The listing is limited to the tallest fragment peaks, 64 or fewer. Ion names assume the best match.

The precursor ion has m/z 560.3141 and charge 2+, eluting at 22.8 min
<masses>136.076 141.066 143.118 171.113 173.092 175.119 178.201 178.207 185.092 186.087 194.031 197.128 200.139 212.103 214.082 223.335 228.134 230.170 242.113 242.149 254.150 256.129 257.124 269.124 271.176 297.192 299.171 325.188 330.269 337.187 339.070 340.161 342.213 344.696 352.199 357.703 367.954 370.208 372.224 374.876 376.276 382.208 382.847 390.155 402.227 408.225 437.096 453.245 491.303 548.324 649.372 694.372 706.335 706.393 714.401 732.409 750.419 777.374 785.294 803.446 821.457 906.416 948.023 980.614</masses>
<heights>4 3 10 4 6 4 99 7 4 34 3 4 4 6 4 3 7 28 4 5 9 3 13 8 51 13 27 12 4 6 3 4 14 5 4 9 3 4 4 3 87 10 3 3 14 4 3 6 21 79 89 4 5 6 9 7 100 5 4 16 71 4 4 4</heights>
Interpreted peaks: 143.118 internal GL-CO | 171.113 internal GL | 173.092 internal AT | 186.087 b3 | 228.134 internal GGL | 230.170 tag ion | 242.149 internal GLA | 271.176 a4 | 299.171 b4 | 342.213 a5 | 352.199 b5-H2O | 370.208 b5 | 376.276 y1 | 402.227 y6-H2O(2+) | 453.245 b6-H2O | 491.303 y2 | 548.324 y3 | 649.372 y4 | 732.409 y5-H2O | 750.419 y5 | 803.446 y6-H2O | 821.457 y6
Sequence: AGGLATTGDK(+229.16)
Confidence: secure
PTMs: a TMT 6/10/11-plex tag on K10
Formula: C44[13C]4H83N12[15N]O17
Matched intensity: 68%
Cleavages seen: 7 of 9
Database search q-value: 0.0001
Observed mass: 1118.614 Da
Residues the ladder does not order: A1-G3

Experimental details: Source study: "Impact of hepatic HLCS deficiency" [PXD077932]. In terms of species, the sample is from Mus musculus. Experimental condition: run type: fraction series; material: liver; genotype: Hlcs floxed; time: 24 h fasted; tmt mix: eGFP-injected control and iCre-injected Hlcs liver knockout; fraction: 5. Digestion was done with trypsin. The peptide ions were fragmented by HCD; the mass spectrometer was Orbitrap Fusion Lumos.